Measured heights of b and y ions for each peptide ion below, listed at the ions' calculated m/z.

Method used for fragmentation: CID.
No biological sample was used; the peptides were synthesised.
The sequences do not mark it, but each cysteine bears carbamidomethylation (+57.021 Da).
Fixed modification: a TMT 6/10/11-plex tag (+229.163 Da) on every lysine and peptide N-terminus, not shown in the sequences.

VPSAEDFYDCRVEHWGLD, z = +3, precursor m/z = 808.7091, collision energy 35
329.239  99 "b1"
490.230  74 "y4"
513.323  12 "b3"
584.361  25 "b4"
586.269  160 "y9++"
627.289  86 "y5"
643.783  25 "y10++"
713.403  62 "b5"
725.314  37 "y11++"
756.331  49 "y6"
785.364  99 "b11++"
798.849  74 "y12++"
828.430  222 "b6"
834.898  111 "b12++"
855.400  25 "y7"
856.362  49 "y13++"
899.419  543 "b13++"
920.883  25 "y14++"
956.402  25 "y15++"
967.949  999 "b14++"
975.498  49 "b7"
1011.501  25 "y8"
1048.444  99 "y17++"
1060.989  25 "b15++"
1089.499  37 "b16++"
1138.562  12 "b8"
1171.531  12 "y9"
1253.589  160 "b9"
1286.558  25 "y10"

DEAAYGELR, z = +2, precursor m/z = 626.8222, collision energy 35
288.203  579 "y2"
345.197  150 "b1"
417.246  10 "y3"
474.267  190 "y4"
545.277  100 "b3"
616.314  210 "b4"
637.330  40 "y5"
708.367  60 "y6"
779.405  400 "y7"
836.399  140 "b6"
908.447  180 "y8"
965.441  999 "b7"
1078.525  130 "b8"

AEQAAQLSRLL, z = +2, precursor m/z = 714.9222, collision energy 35
245.186  20 "y2"
301.207  100 "b1"
401.287  30 "y3"
430.250  220 "b2"
488.319  80 "y4"
558.308  190 "b3"
592.833  999 "b9++"
601.403  150 "y5"
629.346  260 "b4"
649.375  410 "b10++"
700.383  240 "b5"
729.462  70 "y6"
800.499  160 "y7"
828.441  420 "b6"
871.536  160 "y8"
941.525  190 "b7"
999.595  280 "y9"
1028.557  70 "b8"
1128.637  180 "y10"

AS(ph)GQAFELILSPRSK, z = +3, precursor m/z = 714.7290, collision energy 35
301.207  90 "b1"
358.734  60 "y4++"
376.276  130 "y1"
402.250  50 "y5++"
458.793  40 "y6++"
463.308  70 "y2"
468.206  70 "b2"
515.335  50 "y7++"
525.227  20 "b3"
571.877  360 "y8++"
619.409  60 "y3"
636.398  90 "y9++"
653.286  90 "b4"
716.462  30 "y4"
724.323  60 "b5"
745.451  160 "y11++"
803.494  110 "y5"
809.480  70 "y12++"
837.991  999 "y13++"
840.440  30 "b13++"
871.391  40 "b6"
883.956  40 "b14++"
916.578  120 "y6"
921.490  60 "y14++"
1000.434  90 "b7"
1029.662  40 "y7"
1113.518  40 "b8"
1142.746  20 "y8"
1226.602  20 "b9"
1271.788  50 "y9"
1339.686  20 "b10"

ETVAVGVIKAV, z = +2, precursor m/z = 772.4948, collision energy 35
359.213  160 "b1"
460.260  220 "b2"
546.381  240 "y3"
559.329  280 "b3"
630.366  589 "b4"
659.465  310 "y4"
678.437  999 "b9++"
713.955  919 "b10++"
729.434  559 "b5"
786.456  190 "b6"
815.555  769 "y6"
885.524  250 "b7"
914.624  330 "y7"
985.661  440 "y8"
998.608  190 "b8"
1084.729  130 "y9"
1185.777  230 "y10"

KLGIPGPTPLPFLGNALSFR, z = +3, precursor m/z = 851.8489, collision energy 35
294.218  10 "b1++"
350.760  20 "b2++"
379.270  200 "b3++"
409.219  40 "y3"
435.812  350 "b4++"
484.339  40 "b5++"
512.850  240 "b6++"
522.303  30 "y4"
587.428  50 "b1"
593.341  30 "y5"
660.426  40 "b9++"
666.377  70 "y12++"
700.512  40 "b2"
707.383  30 "y6"
757.534  220 "b3"
764.405  210 "y7"
765.495  150 "b11++"
793.938  20 "y15++"
842.464  350 "y16++"
870.618  999 "b4"
877.489  140 "y8"
895.571  70 "b13++"
899.007  10 "y17++"
924.082  10 "b14++"
981.103  30 "b15++"
1024.692  170 "b6"
1073.164  20 "b17++"
1116.680  10 "b18++"
1121.745  939 "b7"
1190.214  20 "b19++"
1222.792  180 "b8"
1234.694  50 "y11"
1331.747  480 "y12"
1432.795  100 "y13"
1529.848  40 "y14"
1586.869  30 "y15"
1683.922  160 "y16"

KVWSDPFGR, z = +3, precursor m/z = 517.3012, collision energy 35
175.119  10 "y1"
294.218  20 "b1++"
343.752  40 "b2++"
436.792  30 "b3++"
476.262  699 "y4"
480.308  30 "b4++"
537.821  999 "b5++"
586.347  20 "b6++"
659.882  40 "b7++"
688.392  40 "b8++"

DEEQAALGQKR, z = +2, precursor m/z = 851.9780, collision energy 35
345.197  110 "b1"
474.240  90 "b2"
486.811  20 "y7++"
532.377  30 "y2"
550.841  120 "y8++"
603.282  170 "b3"
615.362  140 "y9++"
660.435  20 "y3"
679.883  999 "y10++"
717.457  190 "y4"
731.341  100 "b4"
764.922  130 "b10++"
802.378  210 "b5"
830.541  190 "y5"
873.415  130 "b6"
901.578  150 "y6"
972.615  120 "y7"
986.499  150 "b7"
1043.521  50 "b8"
1100.674  130 "y8"
1171.579  60 "b9"
1229.716  80 "y9"
1358.759  110 "y10"
1528.837  120 "b10"

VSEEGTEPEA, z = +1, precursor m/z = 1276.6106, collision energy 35
416.271  50 "b2"
545.313  180 "b3"
546.241  150 "y5"
674.356  300 "b4"
731.377  150 "b5"
732.305  190 "y7"
832.425  290 "b6"
961.468  999 "b7"
1058.520  20 "b8"
1187.563  50 "b9"

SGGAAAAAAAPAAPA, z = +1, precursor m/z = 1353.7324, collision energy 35
431.245  20 "b3"
502.282  50 "b4"
573.319  80 "b5"
644.357  120 "b6"
715.394  210 "b7"
786.431  290 "b8"
857.468  529 "b9"
928.505  999 "b10"
1025.558  30 "b11"
1096.595  200 "b12"
1167.632  549 "b13"
1264.685  10 "b14"

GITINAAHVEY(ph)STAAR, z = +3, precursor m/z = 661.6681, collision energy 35
209.624  30 "y4++"
246.156  40 "y2"
287.192  10 "b1"
317.193  30 "y3"
400.276  140 "b2"
418.241  30 "y4"
488.710  30 "y8++"
501.323  100 "b3"
504.295  599 "b8++"
505.273  529 "y5"
553.830  240 "b9++"
557.240  649 "y9++"
592.758  90 "y10++"
614.407  110 "b4"
618.351  260 "b10++"
628.277  40 "y11++"
685.298  30 "y12++"
728.450  200 "b5"
739.866  130 "b11++"
741.840  10 "y13++"
748.303  210 "y6"
783.382  40 "b12++"
792.364  30 "y14++"
799.488  250 "b6"
833.906  10 "b13++"
848.906  20 "y15++"
869.424  110 "b14++"
870.525  999 "b7"
877.345  480 "y7"
904.943  100 "b15++"
976.414  629 "y8"
1007.584  30 "b8"
1106.652  20 "b9"
1113.472  120 "y9"
1184.510  20 "y10"

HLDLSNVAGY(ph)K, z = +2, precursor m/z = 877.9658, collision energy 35
367.229  110 "b1"
376.276  250 "y1"
480.313  90 "b2"
595.340  539 "b3"
619.305  50 "y2"
638.313  10 "y9++"
676.327  230 "y3"
690.332  20 "b10++"
708.424  180 "b4"
747.364  250 "y4"
795.456  70 "b5"
846.432  999 "y5"
909.499  80 "b6"
960.475  70 "y6"
1008.568  170 "b7"
1047.507  130 "y7"
1079.605  130 "b8"
1136.626  40 "b9"
1160.591  370 "y8"
1275.618  100 "y9"
1379.656  200 "b10"
1388.702  60 "y10"